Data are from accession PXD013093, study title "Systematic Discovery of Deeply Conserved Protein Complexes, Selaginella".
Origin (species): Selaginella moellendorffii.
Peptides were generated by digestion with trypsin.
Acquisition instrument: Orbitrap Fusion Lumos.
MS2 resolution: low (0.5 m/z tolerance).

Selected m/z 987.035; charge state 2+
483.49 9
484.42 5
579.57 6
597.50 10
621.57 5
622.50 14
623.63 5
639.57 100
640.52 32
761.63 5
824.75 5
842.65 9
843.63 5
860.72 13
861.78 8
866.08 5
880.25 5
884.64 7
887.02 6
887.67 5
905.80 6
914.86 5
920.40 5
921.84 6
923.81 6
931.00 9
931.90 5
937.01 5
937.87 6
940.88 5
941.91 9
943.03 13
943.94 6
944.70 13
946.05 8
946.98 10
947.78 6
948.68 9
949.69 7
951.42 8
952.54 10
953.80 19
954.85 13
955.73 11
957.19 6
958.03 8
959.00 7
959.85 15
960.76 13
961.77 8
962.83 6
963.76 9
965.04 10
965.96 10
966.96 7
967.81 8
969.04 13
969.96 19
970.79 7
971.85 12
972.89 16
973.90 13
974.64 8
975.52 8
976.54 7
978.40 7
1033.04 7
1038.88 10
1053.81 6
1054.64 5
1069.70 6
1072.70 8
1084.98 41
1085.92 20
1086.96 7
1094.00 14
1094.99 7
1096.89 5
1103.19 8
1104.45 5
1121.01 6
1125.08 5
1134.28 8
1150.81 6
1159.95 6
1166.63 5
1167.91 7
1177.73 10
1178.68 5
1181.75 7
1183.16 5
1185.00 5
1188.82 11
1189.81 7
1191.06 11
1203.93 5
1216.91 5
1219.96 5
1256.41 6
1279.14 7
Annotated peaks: 639.57 is y5 | 1185.00 is y10 | 860.72 is b9 | 959.85 is b10 | 1072.70 is b11 | 1219.96 is b12 | 621.57 is y5-H2O | 622.50 is y5-NH3 | 884.64 is y7-NH3 | 842.65 is b9-H2O | 761.63 is a8 | 623.63 is y5-NH3+i | 640.52 is y5+i | 843.63 is b9-H2O+i | 861.78 is b9+i
Call: VIVTSSMAAVLFDPNRPR 0.90
Bond coverage: 6 of 17
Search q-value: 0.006
Source protein: 3-beta hydroxysteroid dehydrogenase/isomerase domain-containing protein (SELMODRAFT_227661, D8R4V2)
Precursor neutral mass: 1972.055 Da
Stretches of unproven order: V1-A8, P14-R18